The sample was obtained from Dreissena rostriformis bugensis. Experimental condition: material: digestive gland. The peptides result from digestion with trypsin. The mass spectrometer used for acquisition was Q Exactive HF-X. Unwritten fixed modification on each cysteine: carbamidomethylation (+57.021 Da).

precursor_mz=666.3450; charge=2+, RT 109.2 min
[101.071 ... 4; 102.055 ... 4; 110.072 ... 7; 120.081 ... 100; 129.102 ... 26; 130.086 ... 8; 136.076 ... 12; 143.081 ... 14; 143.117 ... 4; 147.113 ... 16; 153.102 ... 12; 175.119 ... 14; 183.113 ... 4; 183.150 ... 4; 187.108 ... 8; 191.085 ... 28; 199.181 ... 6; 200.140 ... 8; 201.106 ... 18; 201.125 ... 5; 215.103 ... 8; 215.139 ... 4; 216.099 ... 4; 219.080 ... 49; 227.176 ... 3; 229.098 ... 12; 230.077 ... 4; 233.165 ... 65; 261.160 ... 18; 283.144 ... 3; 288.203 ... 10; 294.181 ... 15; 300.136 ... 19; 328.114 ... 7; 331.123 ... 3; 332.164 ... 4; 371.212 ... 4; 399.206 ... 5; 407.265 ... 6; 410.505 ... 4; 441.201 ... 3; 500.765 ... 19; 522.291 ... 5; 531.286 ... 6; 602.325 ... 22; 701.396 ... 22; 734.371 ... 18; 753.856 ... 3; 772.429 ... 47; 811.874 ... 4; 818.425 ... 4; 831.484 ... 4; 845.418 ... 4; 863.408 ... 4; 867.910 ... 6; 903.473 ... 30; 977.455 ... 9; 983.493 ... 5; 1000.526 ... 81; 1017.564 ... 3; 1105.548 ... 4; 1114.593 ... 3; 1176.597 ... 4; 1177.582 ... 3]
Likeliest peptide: SMLPMAVANELR
Posterior probability: 99%
Chemical formula: C56H98N16O17S2 | Calculated monoisotopic mass: 1330.6737 Da | Error: +1.3 ppm | Intensity explained: 42% | Source protein: Guanylate cyclase (DPMN_084611, A0A9D3YEL8) | Measured neutral mass: 1330.675 Da | Order taken from the database: S1-M2, N9-E10
Marked peaks:
- y1 +R, 175.119
- y2 +L, 288.203
- y4 +NE, 531.286
- y5 +A, 602.325
- y6 +V, 701.396
- y7 +A, 772.429
- y8 +M, 903.473
- y9 +P, 1000.526
- y9++, 500.765
- b2 +SM, 219.080
- b3 +L, 332.164
- y9-NH3, 983.493
- a2, 191.085
- internal-PMA, 300.136
- internal-PMAV, 399.206
- immonium E, 102.055